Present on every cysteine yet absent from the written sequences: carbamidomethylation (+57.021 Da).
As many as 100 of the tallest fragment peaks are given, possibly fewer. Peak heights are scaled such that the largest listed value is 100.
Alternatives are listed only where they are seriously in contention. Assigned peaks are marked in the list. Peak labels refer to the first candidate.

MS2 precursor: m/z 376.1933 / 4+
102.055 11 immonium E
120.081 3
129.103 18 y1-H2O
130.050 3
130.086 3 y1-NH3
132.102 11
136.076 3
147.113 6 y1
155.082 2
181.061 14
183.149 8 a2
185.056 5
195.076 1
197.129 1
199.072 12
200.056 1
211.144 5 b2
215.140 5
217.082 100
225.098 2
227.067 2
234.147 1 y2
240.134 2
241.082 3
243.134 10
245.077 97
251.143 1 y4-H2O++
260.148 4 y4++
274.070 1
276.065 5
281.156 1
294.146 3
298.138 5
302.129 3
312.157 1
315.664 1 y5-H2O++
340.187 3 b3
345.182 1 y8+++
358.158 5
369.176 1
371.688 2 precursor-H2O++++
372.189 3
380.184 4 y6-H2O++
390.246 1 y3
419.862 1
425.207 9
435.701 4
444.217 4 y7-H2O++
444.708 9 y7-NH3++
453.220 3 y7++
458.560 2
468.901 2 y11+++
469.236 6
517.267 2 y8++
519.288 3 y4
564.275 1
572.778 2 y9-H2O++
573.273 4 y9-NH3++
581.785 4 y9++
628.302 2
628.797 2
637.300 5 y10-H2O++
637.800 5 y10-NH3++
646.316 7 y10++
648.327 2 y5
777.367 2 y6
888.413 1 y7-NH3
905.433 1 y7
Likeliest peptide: PLEEKQEEERSK
Probability: 0.99
Modified residues: none; Chemical formula: C62H104N18O25; Calculated monoisotopic mass: 1500.7420 Da; Precursor error: +1.4 ppm; Cleavages seen: 11 of 11; Protein match: 26S proteasome regulatory subunit 4 (PSMC1, P62191); Location: 87-98; Species: Homo sapiens; Measured neutral mass: 1500.744 Da; Order not fixed by the main ion series: none

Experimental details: The sample material stems from Homo sapiens. Protease for the digest: trypsin. Fragmentation used: HCD.